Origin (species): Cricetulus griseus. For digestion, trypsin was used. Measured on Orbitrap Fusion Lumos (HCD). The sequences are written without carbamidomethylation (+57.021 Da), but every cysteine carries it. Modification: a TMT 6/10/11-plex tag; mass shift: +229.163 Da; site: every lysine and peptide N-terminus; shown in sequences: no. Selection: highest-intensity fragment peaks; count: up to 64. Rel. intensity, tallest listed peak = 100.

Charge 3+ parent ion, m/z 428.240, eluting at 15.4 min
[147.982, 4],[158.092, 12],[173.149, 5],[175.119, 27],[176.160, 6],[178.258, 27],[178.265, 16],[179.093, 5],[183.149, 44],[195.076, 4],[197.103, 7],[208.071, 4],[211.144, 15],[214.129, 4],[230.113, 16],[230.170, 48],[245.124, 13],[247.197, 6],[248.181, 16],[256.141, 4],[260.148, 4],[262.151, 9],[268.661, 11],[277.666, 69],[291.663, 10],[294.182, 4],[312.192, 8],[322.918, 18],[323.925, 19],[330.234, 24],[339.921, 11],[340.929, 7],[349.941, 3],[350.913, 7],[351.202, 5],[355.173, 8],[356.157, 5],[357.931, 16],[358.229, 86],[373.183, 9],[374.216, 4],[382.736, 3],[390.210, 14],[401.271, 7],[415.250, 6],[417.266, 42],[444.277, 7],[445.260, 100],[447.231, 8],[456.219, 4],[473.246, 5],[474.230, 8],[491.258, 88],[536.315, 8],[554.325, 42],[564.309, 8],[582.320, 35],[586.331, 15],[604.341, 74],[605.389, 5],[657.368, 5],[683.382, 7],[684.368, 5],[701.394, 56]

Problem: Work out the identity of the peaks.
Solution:
- y1, 175.119
- y2, 262.151
- y3, 390.210
- y4, 491.258
- y5, 604.341
- y6, 701.394
- y6++, 351.202
- b1, 358.229
- b2, 445.260
- b3, 582.320
- b3++, 291.663
- y1-NH3, 158.092
- y2-NH3, 245.124
- y3-NH3, 373.183
- y4-H2O, 473.246
- y4-NH3, 474.230
- y5-H2O, 586.331
- y6-H2O, 683.382
- y6-NH3, 684.368
- b3-H2O, 564.309
- a1, 330.234
- a2, 417.266
- a3, 554.325
- internal PL-CO, 183.149
- internal PL, 211.144
- internal TQ, 230.113
- internal PLT-H2O, 294.182
- internal PLT, 312.192
- whole tag, 230.170

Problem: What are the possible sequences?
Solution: QSHPLTQSR
Confidence in the match: confident, 99%

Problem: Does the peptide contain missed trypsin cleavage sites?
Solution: Zero missed sites.

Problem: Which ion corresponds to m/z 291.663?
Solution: It is b3++ at m/z 291.663: the first 3 residues (QSH), charge 2+.

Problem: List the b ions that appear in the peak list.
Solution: b1, b2 and b3.

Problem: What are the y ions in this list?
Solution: y1, y2, y3, y4, y5 and y6.